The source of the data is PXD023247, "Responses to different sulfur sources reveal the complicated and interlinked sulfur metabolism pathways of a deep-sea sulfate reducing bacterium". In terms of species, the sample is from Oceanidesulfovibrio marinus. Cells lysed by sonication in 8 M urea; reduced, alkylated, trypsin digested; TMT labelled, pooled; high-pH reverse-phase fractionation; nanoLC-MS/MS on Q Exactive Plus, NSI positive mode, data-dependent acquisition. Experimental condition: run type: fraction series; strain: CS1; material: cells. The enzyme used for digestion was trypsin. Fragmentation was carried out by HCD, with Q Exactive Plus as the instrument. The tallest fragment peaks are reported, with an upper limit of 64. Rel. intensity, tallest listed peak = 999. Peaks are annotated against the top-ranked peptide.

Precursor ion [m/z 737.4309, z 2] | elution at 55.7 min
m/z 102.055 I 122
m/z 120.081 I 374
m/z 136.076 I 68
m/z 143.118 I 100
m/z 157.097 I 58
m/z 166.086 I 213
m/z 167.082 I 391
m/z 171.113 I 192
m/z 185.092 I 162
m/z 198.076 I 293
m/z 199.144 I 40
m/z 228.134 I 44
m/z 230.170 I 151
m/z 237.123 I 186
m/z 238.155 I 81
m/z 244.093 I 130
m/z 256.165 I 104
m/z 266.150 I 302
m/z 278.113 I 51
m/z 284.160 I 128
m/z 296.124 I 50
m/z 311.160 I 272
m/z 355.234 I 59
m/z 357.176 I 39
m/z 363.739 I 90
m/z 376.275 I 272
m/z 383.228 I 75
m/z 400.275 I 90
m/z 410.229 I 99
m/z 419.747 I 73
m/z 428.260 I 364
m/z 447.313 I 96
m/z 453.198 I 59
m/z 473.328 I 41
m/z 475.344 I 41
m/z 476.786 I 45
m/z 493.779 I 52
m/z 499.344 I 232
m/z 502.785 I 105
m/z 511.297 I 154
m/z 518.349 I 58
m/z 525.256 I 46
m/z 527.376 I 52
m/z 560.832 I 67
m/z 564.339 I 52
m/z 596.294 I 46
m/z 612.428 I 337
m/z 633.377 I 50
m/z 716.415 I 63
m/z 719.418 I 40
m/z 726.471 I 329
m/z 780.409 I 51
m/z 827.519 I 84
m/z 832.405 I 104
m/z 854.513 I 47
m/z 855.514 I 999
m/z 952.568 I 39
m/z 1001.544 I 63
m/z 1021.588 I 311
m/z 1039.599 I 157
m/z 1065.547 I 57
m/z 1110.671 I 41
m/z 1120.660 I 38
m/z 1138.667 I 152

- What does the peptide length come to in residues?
  Peptide length = 12 residues.

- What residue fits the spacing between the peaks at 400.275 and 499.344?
  Observed 99.069, residue mass 99.068, matched to valine (V).

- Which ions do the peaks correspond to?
  y1 +F 166.086
y2 +A 237.123
b2 +[TMT6plex]-GI 400.275
b3 +V 499.344
b4 +L 612.428
b5 +N 726.471
b6 +E 855.514
b7 +P 952.568
b8 +S 1039.599
b9 +V 1138.667
b8-H2O 1021.588
b9-H2O 1120.660
a6 827.519
a9 1110.671
int. PSV-H2O 266.150
int. PSV 284.160
int. LNE 357.176
int. PSVV 383.228
imm. E 102.055
imm. F 120.081
tag ion 230.170

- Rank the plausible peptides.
  * [TMT6plex]-GIVLNEPSVVAF - 0.99

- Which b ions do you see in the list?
  b2, b3, b4, b5, b6, b7, b8 and b9.

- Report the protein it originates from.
  Cell shape-determining protein MreB (mreB, A0A6P1ZIH9), residues 31 to 42.